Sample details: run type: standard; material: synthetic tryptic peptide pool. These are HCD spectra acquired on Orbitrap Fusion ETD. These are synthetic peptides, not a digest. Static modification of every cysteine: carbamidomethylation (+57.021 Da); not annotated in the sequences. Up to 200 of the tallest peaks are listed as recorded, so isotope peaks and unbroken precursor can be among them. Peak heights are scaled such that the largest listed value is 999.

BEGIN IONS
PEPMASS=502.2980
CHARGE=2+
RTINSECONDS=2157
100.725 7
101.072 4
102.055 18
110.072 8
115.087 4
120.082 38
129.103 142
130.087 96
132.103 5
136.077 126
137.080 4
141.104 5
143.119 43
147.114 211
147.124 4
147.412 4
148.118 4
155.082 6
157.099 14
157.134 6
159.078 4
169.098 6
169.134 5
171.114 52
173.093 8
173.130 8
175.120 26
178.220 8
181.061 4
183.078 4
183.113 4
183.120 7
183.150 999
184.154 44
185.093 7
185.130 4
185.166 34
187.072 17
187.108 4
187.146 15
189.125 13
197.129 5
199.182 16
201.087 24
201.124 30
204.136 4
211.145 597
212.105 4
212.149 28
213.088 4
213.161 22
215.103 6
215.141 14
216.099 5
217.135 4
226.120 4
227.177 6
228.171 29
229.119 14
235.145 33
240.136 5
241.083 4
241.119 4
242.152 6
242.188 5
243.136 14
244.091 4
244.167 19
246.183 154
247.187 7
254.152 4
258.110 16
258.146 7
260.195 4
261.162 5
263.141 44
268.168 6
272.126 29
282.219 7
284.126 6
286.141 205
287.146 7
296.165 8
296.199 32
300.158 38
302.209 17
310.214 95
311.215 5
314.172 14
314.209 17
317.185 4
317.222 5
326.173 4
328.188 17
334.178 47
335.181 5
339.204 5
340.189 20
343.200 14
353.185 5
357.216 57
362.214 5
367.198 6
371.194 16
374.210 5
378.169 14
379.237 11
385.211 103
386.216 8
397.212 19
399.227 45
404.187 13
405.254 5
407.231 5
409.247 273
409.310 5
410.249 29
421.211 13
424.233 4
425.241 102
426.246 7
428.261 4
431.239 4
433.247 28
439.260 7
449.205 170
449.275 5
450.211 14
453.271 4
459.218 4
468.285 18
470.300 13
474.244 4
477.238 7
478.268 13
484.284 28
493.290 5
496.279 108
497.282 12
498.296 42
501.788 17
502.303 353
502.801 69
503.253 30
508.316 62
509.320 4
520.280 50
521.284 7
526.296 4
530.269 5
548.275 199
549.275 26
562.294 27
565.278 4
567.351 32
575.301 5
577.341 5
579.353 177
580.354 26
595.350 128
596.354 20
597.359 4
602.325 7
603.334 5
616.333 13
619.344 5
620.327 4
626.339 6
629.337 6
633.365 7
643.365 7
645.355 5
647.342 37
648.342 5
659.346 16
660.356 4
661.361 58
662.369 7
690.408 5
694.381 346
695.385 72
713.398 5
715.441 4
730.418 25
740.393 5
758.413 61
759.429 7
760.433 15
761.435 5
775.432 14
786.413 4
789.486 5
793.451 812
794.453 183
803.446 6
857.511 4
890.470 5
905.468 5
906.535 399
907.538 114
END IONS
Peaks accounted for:
147.114 → y1 +K
246.183 → y2 +V
409.247 → y3 +Y
508.316 → y4 +V
579.353 → y5 +A
694.381 → y6 +D
793.451 → y7 +V
906.535 → y8 +L
211.145 → b2 +PL
310.214 → b3 +V
425.241 → b4 +D
496.279 → b5 +A
595.350 → b6 +V
758.413 → b7 +Y
129.103 → y1-H2O
130.087 → y1-NH3
228.171 → y2-H2O
775.432 → y7-H2O
407.231 → b4-H2O
478.268 → b5-H2O
577.341 → b6-H2O
183.150 → a2
282.219 → a3
468.285 → a5
567.351 → a6
730.418 → a7
493.290 → precursor-H2O²⁺
502.303 → precursor²⁺
143.119 → internal AV-CO
159.078 → internal DA-CO
171.114 → internal AV
185.166 → internal LV-CO
187.072 → internal DA
187.108 → internal VD-CO
213.161 → internal LV
215.103 → internal VD
235.145 → internal VY-CO
263.141 → internal VY
286.141 → internal VDA
328.188 → internal LVD
334.178 → internal AVY
362.214 → internal VYV
385.211 → internal VDAV
399.227 → internal LVDA
433.247 → internal AVYV
449.205 → internal DAVY
136.077 → imm Y
137.080 → imm Y 13C
148.118 → y1 13C
184.154 → a2 13C
212.149 → b2 13C
247.187 → y2 13C
287.146 → internal VDA 13C
311.215 → b3 13C
335.181 → internal AVY 13C
386.216 → internal VDAV 13C
410.249 → y3 13C
426.246 → b4 13C
450.211 → internal DAVY 13C
497.282 → b5 13C
502.801 → precursor²⁺ 13C
509.320 → y4 13C
580.354 → y5 13C
596.354 → b6 13C
597.359 → b6 13C2
695.385 → y6 13C
759.429 → b7 13C
794.453 → y7 13C
907.538 → y8 13C
Peptide: PLVDAVYVK
Certainty: confident, 99%
Intensity explained: 81% | Measured neutral mass: 1002.581 Da | Stretches of unproven order: none